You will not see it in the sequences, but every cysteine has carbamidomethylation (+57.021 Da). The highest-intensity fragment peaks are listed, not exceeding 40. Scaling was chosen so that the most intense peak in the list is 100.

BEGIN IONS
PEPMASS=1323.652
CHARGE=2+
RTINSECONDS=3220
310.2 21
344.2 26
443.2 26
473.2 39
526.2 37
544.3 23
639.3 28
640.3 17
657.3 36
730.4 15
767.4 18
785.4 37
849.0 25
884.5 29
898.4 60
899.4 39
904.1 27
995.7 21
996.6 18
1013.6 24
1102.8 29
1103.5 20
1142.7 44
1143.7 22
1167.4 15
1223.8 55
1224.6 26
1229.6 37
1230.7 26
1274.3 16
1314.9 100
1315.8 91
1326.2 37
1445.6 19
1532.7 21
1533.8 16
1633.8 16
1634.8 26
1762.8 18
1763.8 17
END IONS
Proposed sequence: VTGGQTIQVETSSESPFPAKEYYK 0.99
Modified residues: none
Molecular formula: C118H180N28O41
Calculated monoisotopic mass: 2645.2861 Da
Matched intensity: 73%
Backbone bonds with an ion: 16 of 23
Species: Mus musculus
Neutral mass: 2645.289 Da
Peak labels:
310.2,y2
443.2,b5
473.2,y3
526.2,b6-H2O
544.3,b6
639.3,b7-H2O
657.3,b7
730.4,y5
767.4,b8-H2O
785.4,b8
884.5,b9
898.4,y7
899.4,y7 isotope
995.7,y17 2+
1013.6,b10
1102.8,y19 2+
1142.7,y9
1143.7,y9 isotope
1223.8,y22 2+
1229.6,y10
1230.7,y10 isotope
1274.3,y23 2+
1314.9,parent-H2O 2+
1445.6,y12
1532.7,y13
1533.8,y13 isotope
1633.8,y14
1762.8,y15
1763.8,y15 isotope

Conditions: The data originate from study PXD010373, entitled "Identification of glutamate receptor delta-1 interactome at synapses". Sample from Mus musculus. Sample details: strain: Swiss; material: brain synaptic membrane fraction; time: postnatal day 15; extract: immunoprecipitation, on-bead tryptic digest. The proteins underwent trypsin digestion. Peptides were fragmented with HCD and the spectra were recorded on Orbitrap Fusion Lumos. Fragment m/z values are accurate only to about 0.5.